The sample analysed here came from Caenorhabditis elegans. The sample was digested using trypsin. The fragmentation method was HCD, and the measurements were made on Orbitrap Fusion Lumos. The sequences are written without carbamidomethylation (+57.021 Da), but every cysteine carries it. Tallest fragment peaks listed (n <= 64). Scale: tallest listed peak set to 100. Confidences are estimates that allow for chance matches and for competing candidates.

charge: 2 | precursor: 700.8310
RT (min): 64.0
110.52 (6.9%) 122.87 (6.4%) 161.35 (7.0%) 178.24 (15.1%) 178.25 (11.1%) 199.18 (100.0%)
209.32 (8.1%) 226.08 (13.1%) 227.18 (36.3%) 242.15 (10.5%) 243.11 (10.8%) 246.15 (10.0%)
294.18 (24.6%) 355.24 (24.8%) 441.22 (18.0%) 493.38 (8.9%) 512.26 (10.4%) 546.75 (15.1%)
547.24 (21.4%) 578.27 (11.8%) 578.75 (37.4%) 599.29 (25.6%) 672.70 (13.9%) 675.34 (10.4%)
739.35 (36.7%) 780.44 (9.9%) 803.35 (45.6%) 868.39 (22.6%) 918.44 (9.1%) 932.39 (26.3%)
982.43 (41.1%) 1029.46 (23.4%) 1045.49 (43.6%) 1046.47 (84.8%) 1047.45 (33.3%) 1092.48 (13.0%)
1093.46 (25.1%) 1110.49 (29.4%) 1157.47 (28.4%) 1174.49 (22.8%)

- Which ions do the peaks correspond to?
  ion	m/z
y2	294.18
y3	441.22
y4	512.26
y5	599.29
y7	803.35
y8	932.39
y10	1174.49
b2	227.18
b3	355.24
y7-64	739.35
y8-64	868.39
y9-64	982.43
y10-64	1110.49
y10-17	1157.47
y10-18^2+	578.75
a2	199.18
int(IQ)	242.15
int(QN)	243.11

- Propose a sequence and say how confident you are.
  IIQNEGM[Oxidation]SAM[Oxidation]FK
Confidence: 99%